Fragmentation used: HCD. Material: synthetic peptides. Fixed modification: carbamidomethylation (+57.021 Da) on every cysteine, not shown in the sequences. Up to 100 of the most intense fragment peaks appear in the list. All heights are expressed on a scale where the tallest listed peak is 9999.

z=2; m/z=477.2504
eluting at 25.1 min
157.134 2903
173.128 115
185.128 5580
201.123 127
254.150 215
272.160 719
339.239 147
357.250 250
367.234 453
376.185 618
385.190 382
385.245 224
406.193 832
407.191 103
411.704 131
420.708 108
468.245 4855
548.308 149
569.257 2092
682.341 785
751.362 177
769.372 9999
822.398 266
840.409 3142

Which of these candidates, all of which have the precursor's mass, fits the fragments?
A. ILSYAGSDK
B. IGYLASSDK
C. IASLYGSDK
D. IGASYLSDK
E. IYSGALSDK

Final answer: C, IASLYGSDK. How many b and y ions does each candidate match? 4 for A, 2 for B, 11 for C, 2 for D and 2 for E.

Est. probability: 0.99
Matched peaks: {"157.13": "a2", "173.13": "int SL-28", "185.13": "b2", "201.12": "int SL", "254.15": "b3-18", "272.16": "b3", "357.25": "a4", "367.23": "b4-18", "376.19": "y7-18^2+", "385.19": "y7^2+", "385.25": "b4", "406.19": "y4", "411.70": "y8-18^2+", "420.71": "y8^2+", "468.25": "p-18^2+", "548.31": "b5", "569.26": "y5", "682.34": "y6", "751.36": "y7-18", "769.37": "y7", "822.40": "y8-18", "840.41": "y8"}